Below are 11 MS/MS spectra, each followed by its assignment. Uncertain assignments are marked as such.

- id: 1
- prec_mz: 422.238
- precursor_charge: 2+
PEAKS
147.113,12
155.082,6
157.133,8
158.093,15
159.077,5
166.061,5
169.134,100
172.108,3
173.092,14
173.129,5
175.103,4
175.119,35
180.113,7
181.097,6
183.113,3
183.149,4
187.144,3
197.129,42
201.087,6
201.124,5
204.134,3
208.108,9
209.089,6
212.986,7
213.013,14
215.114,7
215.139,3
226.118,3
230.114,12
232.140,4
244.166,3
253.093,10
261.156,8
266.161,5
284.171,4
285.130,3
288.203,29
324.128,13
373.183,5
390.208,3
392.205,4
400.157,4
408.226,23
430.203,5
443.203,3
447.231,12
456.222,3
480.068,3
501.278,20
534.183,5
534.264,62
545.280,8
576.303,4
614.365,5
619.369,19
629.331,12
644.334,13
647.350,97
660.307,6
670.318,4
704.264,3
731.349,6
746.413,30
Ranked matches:
- PVLSGGTGR, probability 99%
Chemical formula: C35H62N12O12
Explained peaks: 175.119 -> y1 | 232.140 -> y2 | 390.208 -> y4 | 447.231 -> y5 | 534.264 -> y6 | 647.350 -> y7 | 746.413 -> y8 | 197.129 -> b2 | 158.093 -> y1-NH3 | 215.114 -> y2-NH3 | 373.183 -> y4-NH3 | 430.203 -> y5-NH3 | 629.331 -> y7-H2O | 169.134 -> a2 | 159.077 -> int(GT) | 173.129 -> int(LS-CO) | 183.113 -> int(LS-H2O) | 201.124 -> int(LS)

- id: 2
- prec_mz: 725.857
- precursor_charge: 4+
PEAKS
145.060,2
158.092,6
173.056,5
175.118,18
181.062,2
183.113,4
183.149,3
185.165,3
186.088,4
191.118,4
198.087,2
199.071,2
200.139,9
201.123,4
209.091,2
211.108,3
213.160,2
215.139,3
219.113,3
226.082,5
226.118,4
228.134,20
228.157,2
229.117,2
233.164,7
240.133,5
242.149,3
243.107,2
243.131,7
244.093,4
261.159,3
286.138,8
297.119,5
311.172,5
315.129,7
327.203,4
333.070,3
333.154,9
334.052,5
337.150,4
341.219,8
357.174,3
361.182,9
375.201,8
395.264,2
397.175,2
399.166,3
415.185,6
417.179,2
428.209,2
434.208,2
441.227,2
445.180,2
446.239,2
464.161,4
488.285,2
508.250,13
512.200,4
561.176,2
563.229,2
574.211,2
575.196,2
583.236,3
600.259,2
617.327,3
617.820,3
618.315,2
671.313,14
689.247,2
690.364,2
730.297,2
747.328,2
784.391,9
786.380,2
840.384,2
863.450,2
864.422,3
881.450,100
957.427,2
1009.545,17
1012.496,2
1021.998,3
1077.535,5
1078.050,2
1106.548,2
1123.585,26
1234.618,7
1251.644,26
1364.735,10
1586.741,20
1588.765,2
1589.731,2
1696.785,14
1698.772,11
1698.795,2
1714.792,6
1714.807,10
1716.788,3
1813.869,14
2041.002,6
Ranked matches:
- GDLENAFLNLVQC[+119.0041]IQNKPLYFADR, probability 40%
Explained peaks: 175.118 -> y1 | 361.182 -> y3 | 508.250 -> y4 | 671.313 -> y5 | 784.391 -> y6 | 881.450 -> y7 | 441.227 -> y7++ | 1009.545 -> y8 | 1123.585 -> y9 | 375.201 -> y9+++ | 1251.644 -> y10 | 1364.735 -> y11 | 1586.741 -> y12 | 1714.807 -> y13 | 1813.869 -> y14 | 2041.002 -> y16 | 1077.535 -> y17++ | 173.056 -> b2 | 286.138 -> b3 | 415.185 -> b4 | 600.259 -> b6 | 747.328 -> b7 | 158.092 -> y1-NH3 | 864.422 -> y7-NH3 | 1106.548 -> y9-NH3 | 1234.618 -> y10-NH3 | 617.327 -> y10-H2O++ | 1696.785 -> y13-H2O | 1012.496 -> y16-NH3++ | 397.175 -> b4-H2O | 512.200 -> b5-NH3 | 583.236 -> b6-NH3 | 730.297 -> b7-NH3 | 957.427 -> b9-NH3 | 145.060 -> a2 | 185.165 -> int(LV-CO) | 186.088 -> int(NA) | 191.118 -> int(AF-CO) | 200.139 -> int(LN-CO) | 201.123 -> int(DL-CO) | 213.160 -> int(LV) | 219.113 -> int(AF) | 226.082 -> int(EN-H2O) | 228.134 -> int(LN) | 229.117 -> int(DL) | 233.164 -> int(FL-CO) | 242.149 -> int(IQ) | 243.107 -> int(QN) | 244.093 -> int(EN) | 261.159 -> int(FL) | 297.119 -> int(ENA-H2O) | 315.129 -> int(ENA) | 327.203 -> int(NLV) | 333.154 -> int(NAF) | 341.219 -> int(LNL) | 357.174 -> int(LEN) | 428.209 -> int(LENA) | 446.239 -> int(NAFL) | 464.161 -> int(QC[+119.0041]I) | 488.285 -> int(FLNL) | 563.229 -> int(LVQC[+119.0041])

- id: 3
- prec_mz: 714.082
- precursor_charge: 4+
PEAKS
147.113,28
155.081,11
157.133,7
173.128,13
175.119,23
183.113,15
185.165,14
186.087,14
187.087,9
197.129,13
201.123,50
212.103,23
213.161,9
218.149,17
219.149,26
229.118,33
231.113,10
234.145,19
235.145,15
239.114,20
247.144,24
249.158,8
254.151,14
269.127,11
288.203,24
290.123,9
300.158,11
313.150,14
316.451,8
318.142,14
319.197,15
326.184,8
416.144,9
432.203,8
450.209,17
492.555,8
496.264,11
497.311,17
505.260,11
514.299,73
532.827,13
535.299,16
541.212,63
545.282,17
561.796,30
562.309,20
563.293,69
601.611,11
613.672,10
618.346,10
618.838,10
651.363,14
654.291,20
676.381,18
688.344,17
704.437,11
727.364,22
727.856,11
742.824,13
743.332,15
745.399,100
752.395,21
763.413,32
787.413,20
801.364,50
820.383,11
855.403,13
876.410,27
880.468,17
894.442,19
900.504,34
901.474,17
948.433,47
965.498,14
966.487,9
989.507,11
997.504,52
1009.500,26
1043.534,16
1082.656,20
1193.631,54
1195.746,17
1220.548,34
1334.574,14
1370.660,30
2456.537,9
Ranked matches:
- HTGPGILSMANAGPNTNGSQFFIC[+119.0041]TAK, probability 40%
Explained peaks: 147.113 -> y1 | 218.149 -> y2 | 319.197 -> y3 | 541.212 -> y4 | 654.291 -> y5 | 801.364 -> y6 | 948.433 -> y7 | 1220.548 -> y10 | 1334.574 -> y11 | 239.114 -> b2 | 450.209 -> b5 | 563.293 -> b6 | 676.381 -> b7 | 763.413 -> b8 | 894.442 -> b9 | 965.498 -> b10 | 201.123 -> y2-NH3 | 432.203 -> b5-H2O | 545.282 -> b6-H2O | 745.399 -> b8-H2O | 535.299 -> a6 | 212.103 -> int(GPG) | 313.150 -> int(PNT)

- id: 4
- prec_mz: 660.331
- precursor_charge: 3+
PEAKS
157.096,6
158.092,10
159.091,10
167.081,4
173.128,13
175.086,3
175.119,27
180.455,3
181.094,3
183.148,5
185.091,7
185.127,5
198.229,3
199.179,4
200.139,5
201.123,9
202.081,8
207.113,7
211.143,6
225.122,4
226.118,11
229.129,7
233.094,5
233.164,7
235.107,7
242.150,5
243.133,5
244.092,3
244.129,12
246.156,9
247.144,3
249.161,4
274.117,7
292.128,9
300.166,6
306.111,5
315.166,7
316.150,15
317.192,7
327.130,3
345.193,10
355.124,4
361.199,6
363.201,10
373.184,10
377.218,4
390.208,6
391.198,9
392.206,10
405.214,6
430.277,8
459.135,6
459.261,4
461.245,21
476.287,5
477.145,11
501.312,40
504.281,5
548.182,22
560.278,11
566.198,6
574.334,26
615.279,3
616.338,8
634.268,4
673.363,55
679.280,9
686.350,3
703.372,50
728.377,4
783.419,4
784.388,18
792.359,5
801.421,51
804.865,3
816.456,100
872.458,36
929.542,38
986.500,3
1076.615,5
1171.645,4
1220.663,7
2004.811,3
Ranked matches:
- EMSM[Oxidation]ALLSNLAQGDALAAR picked at isotope +1, probability 55%
- EM[Oxidation]SMALLSNLAQGDALAAR picked at isotope +1, probability 40%
Explained peaks (first sequence): 175.119 -> y1 | 246.156 -> y2 | 317.192 -> y3 | 430.277 -> y4 | 501.312 -> y5 | 616.338 -> y6 | 673.363 -> y7 | 801.421 -> y8 | 872.458 -> y9 | 566.198 -> b5 | 679.280 -> b6 | 792.359 -> b7 | 158.092 -> y1-NH3 | 229.129 -> y2-NH3 | 300.166 -> y3-NH3 | 784.388 -> y8-NH3 | 392.206 -> y8-H2O++ | 477.145 -> b4-H2O | 548.182 -> b5-H2O | 615.279 -> b6-CH4SO | 233.094 -> a2 | 244.092 -> int(GDA) | 306.111 -> int(SM[Oxidation]A) | 315.166 -> int(LSN)

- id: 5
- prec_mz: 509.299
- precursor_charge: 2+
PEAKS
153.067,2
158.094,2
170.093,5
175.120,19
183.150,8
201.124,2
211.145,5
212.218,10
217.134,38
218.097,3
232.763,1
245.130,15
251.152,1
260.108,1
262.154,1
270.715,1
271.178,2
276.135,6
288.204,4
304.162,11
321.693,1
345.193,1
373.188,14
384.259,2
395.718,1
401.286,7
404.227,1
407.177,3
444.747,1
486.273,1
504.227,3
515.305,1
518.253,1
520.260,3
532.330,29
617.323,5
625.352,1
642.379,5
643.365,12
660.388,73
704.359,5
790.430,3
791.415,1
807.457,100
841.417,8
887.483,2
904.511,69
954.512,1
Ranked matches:
- IPFQMLLR, probability 99%
Chemical formula: C48H80N12O10S
Explained peaks: 175.120 -> y1 | 288.204 -> y2 | 401.286 -> y3 | 532.330 -> y4 | 660.388 -> y5 | 807.457 -> y6 | 404.227 -> y6++ | 904.511 -> y7 | 211.145 -> b2 | 486.273 -> b4 | 158.094 -> y1-NH3 | 271.178 -> y2-NH3 | 384.259 -> y3-NH3 | 515.305 -> y4-NH3 | 643.365 -> y5-NH3 | 790.430 -> y6-NH3 | 395.718 -> y6-NH3++ | 887.483 -> y7-NH3 | 183.150 -> a2 | 217.134 -> int(PF-CO) | 245.130 -> int(PF) | 260.108 -> int(QM) | 276.135 -> int(FQ) | 373.188 -> int(PFQ) | 407.177 -> int(FQM) | 504.227 -> int(PFQM) | 520.260 -> int(FQML)

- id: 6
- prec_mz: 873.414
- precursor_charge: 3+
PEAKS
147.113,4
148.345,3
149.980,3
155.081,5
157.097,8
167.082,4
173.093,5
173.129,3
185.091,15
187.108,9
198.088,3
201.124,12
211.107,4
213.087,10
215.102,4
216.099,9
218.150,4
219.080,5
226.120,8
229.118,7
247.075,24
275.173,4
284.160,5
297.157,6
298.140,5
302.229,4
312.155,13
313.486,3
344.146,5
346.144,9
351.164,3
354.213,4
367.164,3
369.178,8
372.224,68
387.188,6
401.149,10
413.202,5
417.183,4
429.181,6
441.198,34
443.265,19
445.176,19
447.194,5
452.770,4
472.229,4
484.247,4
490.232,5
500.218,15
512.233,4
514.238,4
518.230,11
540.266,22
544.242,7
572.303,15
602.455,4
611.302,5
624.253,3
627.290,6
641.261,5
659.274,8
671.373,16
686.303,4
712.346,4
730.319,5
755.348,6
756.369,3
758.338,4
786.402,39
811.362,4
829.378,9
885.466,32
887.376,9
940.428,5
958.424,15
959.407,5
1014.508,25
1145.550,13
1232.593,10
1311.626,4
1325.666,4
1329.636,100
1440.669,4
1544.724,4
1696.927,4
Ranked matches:
- MDVTAP[Oxidation]DVEVSQPSMEVDVEAPGAK picked at isotope +1, probability 45%
- MDVTAPDVEVSQPSM[Oxidation]EVDVEAPGAK picked at isotope +1, probability 35%
- MDVTAPDVEVSQP[Oxidation]SMEVDVEAPGAK picked at isotope +1, probability 10%
Explained peaks (first sequence): 147.113 -> y1 | 218.150 -> y2 | 275.173 -> y3 | 372.224 -> y4 | 443.265 -> y5 | 572.303 -> y6 | 671.373 -> y7 | 786.402 -> y8 | 885.466 -> y9 | 1014.508 -> y10 | 1145.550 -> y11 | 1232.593 -> y12 | 1329.636 -> y13 | 1544.724 -> y15 | 247.075 -> b2 | 346.144 -> b3 | 447.194 -> b4 | 518.230 -> b5 | 201.124 -> y2-NH3 | 354.213 -> y4-H2O | 1311.626 -> y13-H2O | 1440.669 -> y14-NH3 | 429.181 -> b4-H2O | 500.218 -> b5-H2O | 219.080 -> a2 | 490.232 -> a5 | 155.081 -> int(PG) | 157.097 -> int(AP[Oxidation]-CO) | 173.093 -> int(TA) | 185.091 -> int(AP[Oxidation]) | 187.108 -> int(VS) | 198.088 -> int(SQ-H2O) | 211.107 -> int(VE-H2O) | 215.102 -> int(DV) | 216.099 -> int(SQ) | 226.120 -> int(QP) | 229.118 -> int(VE) | 297.157 -> int(APGA) | 298.140 -> int(EAP) | 344.146 -> int(DVE) | 387.188 -> int(DVTA) | 445.176 -> int(PSME) | 544.242 -> int(PSMEV) | 659.274 -> int(PSMEVD)

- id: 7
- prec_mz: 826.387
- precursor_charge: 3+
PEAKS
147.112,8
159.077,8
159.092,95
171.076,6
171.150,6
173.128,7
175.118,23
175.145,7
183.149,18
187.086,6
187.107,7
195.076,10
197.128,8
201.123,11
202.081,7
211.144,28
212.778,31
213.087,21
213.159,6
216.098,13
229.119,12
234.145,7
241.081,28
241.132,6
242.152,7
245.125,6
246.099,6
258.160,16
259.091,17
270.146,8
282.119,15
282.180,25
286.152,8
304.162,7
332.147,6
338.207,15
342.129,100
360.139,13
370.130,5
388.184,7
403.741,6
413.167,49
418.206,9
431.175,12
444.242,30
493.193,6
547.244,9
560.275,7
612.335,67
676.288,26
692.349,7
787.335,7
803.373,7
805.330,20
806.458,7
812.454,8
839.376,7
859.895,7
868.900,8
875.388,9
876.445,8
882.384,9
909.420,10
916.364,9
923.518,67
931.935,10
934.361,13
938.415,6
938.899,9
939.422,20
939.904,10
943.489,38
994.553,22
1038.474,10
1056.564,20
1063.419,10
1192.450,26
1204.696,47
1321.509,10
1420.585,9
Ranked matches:
- KVIQVDEMIVEEEEEEENER picked at isotope +1, probability 99%
Chemical formula: C102H166N26O43S
Explained peaks: 175.118 -> y1 | 304.162 -> y2 | 418.206 -> y3 | 547.244 -> y4 | 676.288 -> y5 | 805.330 -> y6 | 934.361 -> y7 | 1063.419 -> y8 | 1192.450 -> y9 | 1321.509 -> y10 | 1420.585 -> y11 | 812.454 -> b7 | 943.489 -> b8 | 1056.564 -> b9 | 286.152 -> y2-H2O | 787.335 -> y6-H2O | 916.364 -> y7-H2O | 211.144 -> b2-NH3

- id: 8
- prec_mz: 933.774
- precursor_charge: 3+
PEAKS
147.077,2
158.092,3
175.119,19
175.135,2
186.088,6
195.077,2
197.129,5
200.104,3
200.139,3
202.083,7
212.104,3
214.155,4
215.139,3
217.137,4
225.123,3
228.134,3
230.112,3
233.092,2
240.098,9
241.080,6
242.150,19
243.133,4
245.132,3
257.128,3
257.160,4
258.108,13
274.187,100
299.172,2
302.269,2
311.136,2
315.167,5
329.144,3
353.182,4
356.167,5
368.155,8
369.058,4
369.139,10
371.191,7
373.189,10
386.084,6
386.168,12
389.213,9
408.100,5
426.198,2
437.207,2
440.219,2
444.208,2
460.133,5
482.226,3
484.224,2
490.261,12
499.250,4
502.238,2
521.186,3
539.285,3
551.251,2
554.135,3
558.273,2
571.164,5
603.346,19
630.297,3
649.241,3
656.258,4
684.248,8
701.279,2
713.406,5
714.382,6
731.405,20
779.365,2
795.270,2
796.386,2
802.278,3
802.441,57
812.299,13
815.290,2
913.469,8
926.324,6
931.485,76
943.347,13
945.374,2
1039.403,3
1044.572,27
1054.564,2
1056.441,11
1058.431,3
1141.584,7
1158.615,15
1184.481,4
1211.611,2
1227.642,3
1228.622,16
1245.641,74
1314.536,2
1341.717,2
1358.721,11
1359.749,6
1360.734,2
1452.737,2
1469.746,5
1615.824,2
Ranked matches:
- YC[+119.0041]GQLQMIQEQISNLEAQITDVR, probability 40%
Explained peaks: 175.119 -> y1 | 274.187 -> y2 | 389.213 -> y3 | 490.261 -> y4 | 603.346 -> y5 | 731.405 -> y6 | 802.441 -> y7 | 931.485 -> y8 | 1044.572 -> y9 | 1158.615 -> y10 | 1245.641 -> y11 | 1358.721 -> y12 | 1615.824 -> y14 | 386.084 -> b2 | 571.164 -> b4 | 684.248 -> b5 | 812.299 -> b6 | 943.347 -> b7 | 1056.441 -> b8 | 1184.481 -> b9 | 158.092 -> y1-NH3 | 257.160 -> y2-NH3 | 714.382 -> y6-NH3 | 913.469 -> y8-H2O | 1141.584 -> y10-NH3 | 1227.642 -> y11-H2O | 1228.622 -> y11-NH3 | 1469.746 -> y13-NH3 | 554.135 -> b4-NH3 | 926.324 -> b7-NH3 | 1039.403 -> b8-NH3 | 656.258 -> a5 | 186.088 -> int(GQ) | 197.129 -> int(IT-H2O) | 200.104 -> int(AQ) | 200.139 -> int(NL-CO) | 202.083 -> int(SN) | 214.155 -> int(QL-CO) | 215.139 -> int(IT) | 217.137 -> int(MI-CO) | 225.123 -> int(LE-H2O) | 228.134 -> int(NL) | 230.112 -> int(QE-CO) | 240.098 -> int(QE-H2O) | 242.150 -> int(QL) | 243.133 -> int(LE) | 245.132 -> int(MI) | 258.108 -> int(QE) | 299.172 -> int(GQL) | 311.136 -> int(EAQ-H2O) | 315.167 -> int(ISN) | 329.144 -> int(EAQ) | 353.182 -> int(IQE-H2O) | 368.155 -> int(QEQ-H2O) | 371.191 -> int(IQE) | 373.189 -> int(LQM) | 386.168 -> int(QEQ) | 408.100 -> int(C[+119.0041]GQ) | 444.208 -> int(SNLE) | 499.250 -> int(IQEQ) | 521.186 -> int(C[+119.0041]GQL)

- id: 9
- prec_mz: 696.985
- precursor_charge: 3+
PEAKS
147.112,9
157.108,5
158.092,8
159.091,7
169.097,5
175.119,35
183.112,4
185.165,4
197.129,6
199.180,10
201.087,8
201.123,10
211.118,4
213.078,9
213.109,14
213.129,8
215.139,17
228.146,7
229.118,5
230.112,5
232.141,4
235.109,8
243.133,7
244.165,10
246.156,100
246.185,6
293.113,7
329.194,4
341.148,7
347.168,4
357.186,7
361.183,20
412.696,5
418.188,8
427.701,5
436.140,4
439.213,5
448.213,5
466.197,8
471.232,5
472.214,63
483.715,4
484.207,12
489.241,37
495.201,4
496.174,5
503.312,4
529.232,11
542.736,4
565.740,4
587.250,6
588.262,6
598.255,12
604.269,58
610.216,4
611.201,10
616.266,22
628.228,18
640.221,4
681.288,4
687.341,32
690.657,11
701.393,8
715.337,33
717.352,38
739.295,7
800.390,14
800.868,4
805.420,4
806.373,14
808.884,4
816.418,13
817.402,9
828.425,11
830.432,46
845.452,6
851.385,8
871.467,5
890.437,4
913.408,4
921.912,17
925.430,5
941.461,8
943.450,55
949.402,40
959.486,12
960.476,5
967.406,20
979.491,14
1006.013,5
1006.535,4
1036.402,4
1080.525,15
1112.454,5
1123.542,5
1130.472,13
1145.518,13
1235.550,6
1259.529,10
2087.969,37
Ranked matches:
- RAEDGSVIDYELIDQDAR, carrying an aluminium ion in place of three protons (+23.958 Da) at an undetermined site, probability 90%
Explained peaks: 175.119 -> y1 | 246.156 -> y2 | 361.183 -> y3 | 489.241 -> y4 | 604.269 -> y5 | 717.352 -> y6 | 830.432 -> y7 | 959.486 -> y8 | 228.146 -> b2 | 357.186 -> b3 | 472.214 -> b4 | 529.232 -> b5 | 616.266 -> b6 | 715.337 -> b7 | 828.425 -> b8 | 967.406 -> b9 | 484.207 -> b9++ | 1130.472 -> b10 | 565.740 -> b10++ | 1259.529 -> b11 | 800.868 -> b14++ | 157.108 -> y1-H2O | 158.092 -> y1-NH3 | 471.232 -> y4-H2O | 587.250 -> y5-NH3 | 941.461 -> y8-H2O | 211.118 -> b2-NH3 | 598.255 -> b6-H2O | 949.402 -> b9-H2O | 1112.454 -> b10-H2O | 913.408 -> b16-H2O++ | 329.194 -> a3 | 687.341 -> a7 | 201.087 -> int(AE) | 201.123 -> int(ID-CO) | 215.139 -> int(EL-CO) | 229.118 -> int(ID) | 243.133 -> int(EL) | 293.113 -> int(YE)

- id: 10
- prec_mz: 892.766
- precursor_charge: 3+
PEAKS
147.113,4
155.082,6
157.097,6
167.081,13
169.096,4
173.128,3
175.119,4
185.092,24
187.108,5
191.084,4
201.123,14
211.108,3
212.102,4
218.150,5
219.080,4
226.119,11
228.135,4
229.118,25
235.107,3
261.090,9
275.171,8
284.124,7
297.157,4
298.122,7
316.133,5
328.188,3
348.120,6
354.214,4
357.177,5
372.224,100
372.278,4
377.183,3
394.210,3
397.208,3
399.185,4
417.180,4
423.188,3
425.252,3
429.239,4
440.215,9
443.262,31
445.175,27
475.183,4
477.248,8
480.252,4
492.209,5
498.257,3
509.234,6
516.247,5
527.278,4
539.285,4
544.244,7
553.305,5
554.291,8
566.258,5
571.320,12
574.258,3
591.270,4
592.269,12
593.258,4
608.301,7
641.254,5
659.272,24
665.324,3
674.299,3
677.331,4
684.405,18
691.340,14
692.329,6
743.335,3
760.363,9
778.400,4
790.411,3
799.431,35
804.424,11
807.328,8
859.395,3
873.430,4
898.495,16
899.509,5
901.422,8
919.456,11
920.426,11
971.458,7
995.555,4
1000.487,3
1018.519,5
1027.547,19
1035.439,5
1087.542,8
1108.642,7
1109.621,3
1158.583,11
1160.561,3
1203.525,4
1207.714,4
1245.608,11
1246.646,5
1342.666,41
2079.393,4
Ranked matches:
- VEVTS[Phospho]PNLDVSLPSMEVDIQAPGAK, probability 95%
Chemical formula: C112H187N28O43PS
Explained peaks: 147.113 -> y1 | 218.150 -> y2 | 275.171 -> y3 | 372.224 -> y4 | 443.262 -> y5 | 571.320 -> y6 | 684.405 -> y7 | 799.431 -> y8 | 898.495 -> y9 | 1027.547 -> y10 | 1158.583 -> y11 | 1245.608 -> y12 | 1342.666 -> y13 | 229.118 -> b2 | 328.188 -> b3 | 429.239 -> b4 | 807.328 -> b7 | 1035.439 -> b9 | 354.214 -> y4-H2O | 554.291 -> y6-NH3 | 211.108 -> b2-H2O | 498.257 -> b5-H3PO4 | 1203.525 -> b11-H2O | 201.123 -> a2 | 155.082 -> int(PG) | 157.097 -> int(PS-CO) | 167.081 -> int(PS-H2O) | 169.096 -> int(AP) | 185.092 -> int(PS) | 187.108 -> int(VS) | 191.084 -> int(SM-CO) | 212.102 -> int(PN) | 219.080 -> int(SM) | 226.119 -> int(APG) | 228.135 -> int(NL) | 261.090 -> int(ME) | 297.157 -> int(QAP) | 298.122 -> int(PSM-H2O) | 316.133 -> int(PSM) | 348.120 -> int(SME) | 357.177 -> int(DIQ) | 440.215 -> int(PNLD) | 445.175 -> int(PSME) | 475.183 -> int(MEVD) | 539.285 -> int(PNLDV) | 544.244 -> int(PSMEV) | 659.272 -> int(PSMEVD)

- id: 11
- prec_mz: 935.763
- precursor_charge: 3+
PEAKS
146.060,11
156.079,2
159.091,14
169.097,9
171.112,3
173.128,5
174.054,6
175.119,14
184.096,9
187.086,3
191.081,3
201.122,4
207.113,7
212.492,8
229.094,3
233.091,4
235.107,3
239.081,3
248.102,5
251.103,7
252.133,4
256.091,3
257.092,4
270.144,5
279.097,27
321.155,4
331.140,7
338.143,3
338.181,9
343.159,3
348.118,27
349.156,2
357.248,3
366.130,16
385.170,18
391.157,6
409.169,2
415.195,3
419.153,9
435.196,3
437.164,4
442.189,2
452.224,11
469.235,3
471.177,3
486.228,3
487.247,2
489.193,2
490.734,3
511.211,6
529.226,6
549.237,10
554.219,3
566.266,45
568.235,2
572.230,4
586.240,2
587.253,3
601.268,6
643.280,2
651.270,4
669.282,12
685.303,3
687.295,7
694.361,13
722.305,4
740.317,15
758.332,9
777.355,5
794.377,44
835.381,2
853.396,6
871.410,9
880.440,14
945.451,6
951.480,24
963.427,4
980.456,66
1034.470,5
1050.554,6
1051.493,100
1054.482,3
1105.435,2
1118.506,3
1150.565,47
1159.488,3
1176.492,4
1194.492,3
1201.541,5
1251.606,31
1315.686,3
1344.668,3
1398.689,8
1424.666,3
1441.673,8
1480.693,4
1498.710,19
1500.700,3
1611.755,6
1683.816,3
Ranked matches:
- SDYSTGGPPPGPPPPAGGGGGAGGAGGGPPPGPPG, probability 55%
Explained peaks: 270.144 -> y3 | 1498.710 -> y21 | 366.130 -> b3 | 554.219 -> b5 | 252.133 -> y3-H2O | 348.118 -> b3-H2O

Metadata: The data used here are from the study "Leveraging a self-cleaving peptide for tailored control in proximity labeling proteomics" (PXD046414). Sample species: Homo sapiens. Protease for the digest: trypsin. The experiment used Q Exactive HF as its mass spectrometer. Charge deconvolution was applied to those fragments whose charge was readable.